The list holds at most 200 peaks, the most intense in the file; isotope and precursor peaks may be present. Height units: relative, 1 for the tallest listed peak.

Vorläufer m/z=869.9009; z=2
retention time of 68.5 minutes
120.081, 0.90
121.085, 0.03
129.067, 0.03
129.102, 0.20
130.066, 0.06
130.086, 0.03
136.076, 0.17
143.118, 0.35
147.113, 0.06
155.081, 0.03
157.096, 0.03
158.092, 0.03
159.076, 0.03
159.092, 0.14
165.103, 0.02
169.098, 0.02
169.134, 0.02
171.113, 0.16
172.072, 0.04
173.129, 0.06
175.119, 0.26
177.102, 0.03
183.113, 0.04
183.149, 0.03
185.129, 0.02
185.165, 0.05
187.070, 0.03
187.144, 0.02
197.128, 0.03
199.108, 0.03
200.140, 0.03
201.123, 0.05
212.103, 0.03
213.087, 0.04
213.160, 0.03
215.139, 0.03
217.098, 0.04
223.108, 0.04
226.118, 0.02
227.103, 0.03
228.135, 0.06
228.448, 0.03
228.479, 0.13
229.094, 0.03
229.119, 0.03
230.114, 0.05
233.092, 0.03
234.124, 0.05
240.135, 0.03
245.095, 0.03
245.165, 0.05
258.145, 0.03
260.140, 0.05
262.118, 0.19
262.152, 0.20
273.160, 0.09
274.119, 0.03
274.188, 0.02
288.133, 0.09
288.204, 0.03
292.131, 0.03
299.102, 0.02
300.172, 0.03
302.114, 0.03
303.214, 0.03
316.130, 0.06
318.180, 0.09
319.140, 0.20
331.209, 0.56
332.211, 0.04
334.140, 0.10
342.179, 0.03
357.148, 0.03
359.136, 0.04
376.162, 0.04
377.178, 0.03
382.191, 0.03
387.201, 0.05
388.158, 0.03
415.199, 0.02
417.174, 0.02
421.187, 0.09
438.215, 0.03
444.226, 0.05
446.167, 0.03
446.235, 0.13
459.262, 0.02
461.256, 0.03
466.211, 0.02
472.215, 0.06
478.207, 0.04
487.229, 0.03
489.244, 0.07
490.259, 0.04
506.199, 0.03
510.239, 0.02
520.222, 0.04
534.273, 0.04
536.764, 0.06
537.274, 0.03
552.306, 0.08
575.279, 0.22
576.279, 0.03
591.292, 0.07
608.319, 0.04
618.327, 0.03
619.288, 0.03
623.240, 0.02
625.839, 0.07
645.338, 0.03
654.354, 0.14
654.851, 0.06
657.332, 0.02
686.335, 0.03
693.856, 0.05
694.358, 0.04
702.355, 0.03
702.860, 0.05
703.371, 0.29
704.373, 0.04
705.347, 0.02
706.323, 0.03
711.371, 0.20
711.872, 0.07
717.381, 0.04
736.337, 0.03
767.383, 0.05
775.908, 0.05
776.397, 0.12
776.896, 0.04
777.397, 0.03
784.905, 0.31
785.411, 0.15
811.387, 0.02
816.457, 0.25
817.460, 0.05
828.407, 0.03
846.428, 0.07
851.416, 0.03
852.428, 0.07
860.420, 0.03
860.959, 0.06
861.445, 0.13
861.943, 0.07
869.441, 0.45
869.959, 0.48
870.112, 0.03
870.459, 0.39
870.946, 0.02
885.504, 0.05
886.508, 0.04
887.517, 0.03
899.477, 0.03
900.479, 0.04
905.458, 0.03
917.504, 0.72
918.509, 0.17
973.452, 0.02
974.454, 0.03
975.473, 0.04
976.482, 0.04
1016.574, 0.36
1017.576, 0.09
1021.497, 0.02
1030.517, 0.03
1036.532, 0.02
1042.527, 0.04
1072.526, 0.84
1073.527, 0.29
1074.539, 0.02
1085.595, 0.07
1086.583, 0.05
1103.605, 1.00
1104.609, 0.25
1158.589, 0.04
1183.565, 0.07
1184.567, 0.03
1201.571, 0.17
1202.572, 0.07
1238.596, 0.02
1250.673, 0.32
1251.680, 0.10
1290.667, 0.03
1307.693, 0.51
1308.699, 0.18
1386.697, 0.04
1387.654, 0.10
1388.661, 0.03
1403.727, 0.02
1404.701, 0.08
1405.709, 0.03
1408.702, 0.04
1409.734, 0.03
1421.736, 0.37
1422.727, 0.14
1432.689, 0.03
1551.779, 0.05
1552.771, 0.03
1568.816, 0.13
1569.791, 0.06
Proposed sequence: YSTWEPEENILDSR - confident
Elemental formula: C76H111N19O28; Cleavages seen: 10 of 13; Species: Homo sapiens; Neutral mass: 1737.787 Da; Residues the ladder does not order: Y1-T3, N9-I10
Fragment ions: y1 at 175.119; y2 at 262.152; y3 at 377.178; y4 at 490.259; y6 at 717.381; y7 at 846.428; y8 at 975.473; y9 at 1072.526; y9²⁺ at 536.764; y10 at 1201.571; y11 at 1387.654; y1-NH3 at 158.092; y7-H2O at 828.407; y7-NH3²⁺ at 415.199; y10-H2O at 1183.565; y12-NH3²⁺ at 736.337; b2-H2O at 233.092; b3-H2O at 334.140; b4-H2O at 520.222; a2 at 223.108; immonium Y at 136.076; immonium W at 159.092; y8 iso1 at 976.482; y9 iso1 at 1073.527; y9 iso2 at 1074.539; y10-H2O iso1 at 1184.567; y10 iso1 at 1202.572; y11 iso1 at 1388.661
Looks chimeric with: GIFNGFSVTLKEDGVR, charge 2, m/z 869.96; its peaks: b2 at 171.113; y2 at 274.188; b3 at 318.180; y3 at 331.209; y4 at 446.235; b5 at 489.244; y5 at 575.279; y6 at 703.371; y7 at 816.457; y8 at 917.504; y9 at 1016.574; y10 at 1103.605; y11 at 1250.673; y12 at 1307.693; b13 at 1408.702; y13 at 1421.736

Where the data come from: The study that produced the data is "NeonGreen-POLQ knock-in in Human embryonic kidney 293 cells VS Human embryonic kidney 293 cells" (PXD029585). The origin of the sample is Homo sapiens. Recorded for this sample: strain: HEK-293T; material: nuclear extract; extract: mNeonGreen-Trap immunoprecipitation. Cleaved with trypsin. Run on Orbitrap Exploris 480, fragmented with HCD.